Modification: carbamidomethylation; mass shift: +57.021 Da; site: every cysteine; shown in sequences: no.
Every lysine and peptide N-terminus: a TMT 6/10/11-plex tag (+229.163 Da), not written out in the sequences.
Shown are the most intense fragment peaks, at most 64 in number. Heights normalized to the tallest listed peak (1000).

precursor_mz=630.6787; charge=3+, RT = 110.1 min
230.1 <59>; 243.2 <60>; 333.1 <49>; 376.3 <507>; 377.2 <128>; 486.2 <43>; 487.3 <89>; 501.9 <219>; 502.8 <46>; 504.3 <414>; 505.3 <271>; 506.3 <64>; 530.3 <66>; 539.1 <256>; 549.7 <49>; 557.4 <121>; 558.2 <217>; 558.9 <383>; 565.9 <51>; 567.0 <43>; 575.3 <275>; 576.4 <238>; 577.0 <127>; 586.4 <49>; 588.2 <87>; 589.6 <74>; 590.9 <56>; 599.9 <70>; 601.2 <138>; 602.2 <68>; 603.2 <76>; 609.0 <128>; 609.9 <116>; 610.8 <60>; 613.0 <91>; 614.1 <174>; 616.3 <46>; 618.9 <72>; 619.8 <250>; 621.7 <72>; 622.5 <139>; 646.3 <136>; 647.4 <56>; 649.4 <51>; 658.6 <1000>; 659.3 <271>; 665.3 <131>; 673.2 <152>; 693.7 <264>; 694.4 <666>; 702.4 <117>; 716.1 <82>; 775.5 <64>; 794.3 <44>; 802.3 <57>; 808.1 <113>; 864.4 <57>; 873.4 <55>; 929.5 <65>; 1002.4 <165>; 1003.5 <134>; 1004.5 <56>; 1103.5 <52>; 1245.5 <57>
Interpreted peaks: 376.3: y1 +K, 504.3: y2 +Q, 575.3: y3 +A, 775.5: y5 +EA, 609.0: y9²⁺, 802.3: b5, 873.4: b6 +A, 1002.4: b7 +E, 501.9: b7²⁺, 658.6: b10²⁺ +LEA, 693.7: b11²⁺ +A, 486.2: y2-H2O, 487.3: y2-NH3, 557.4: y3-H2O, 599.9: y9-H2O²⁺, 649.4: b10-H2O²⁺, 558.2: b8²⁺ or y3-NH3, 646.3: y4 or a4, 377.2: y1+i, 1003.5: b7+i
Best hit: LDESQAELEAAQK
How sure: 99%
Other candidates: none
PTMs: only the fixed ones
Theoretical neutral mass: 1889.0148 Da
Precursor error: -0.3 ppm
Explained intensity: 44%
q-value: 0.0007
From protein: Myosin, heavy polypeptide 13, skeletal muscle (Myh13, B1AR69)
Residues: 1464-1476
Taxon: Mus musculus

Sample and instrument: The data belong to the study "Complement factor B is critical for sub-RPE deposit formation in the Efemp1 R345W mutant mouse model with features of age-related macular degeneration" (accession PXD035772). The sample under study is from Mus musculus. Cleaved with trypsin. Spectra were acquired by CID fragmentation; the instrument was Orbitrap Fusion Lumos. Expect fragment mass errors of up to 0.5 m/z.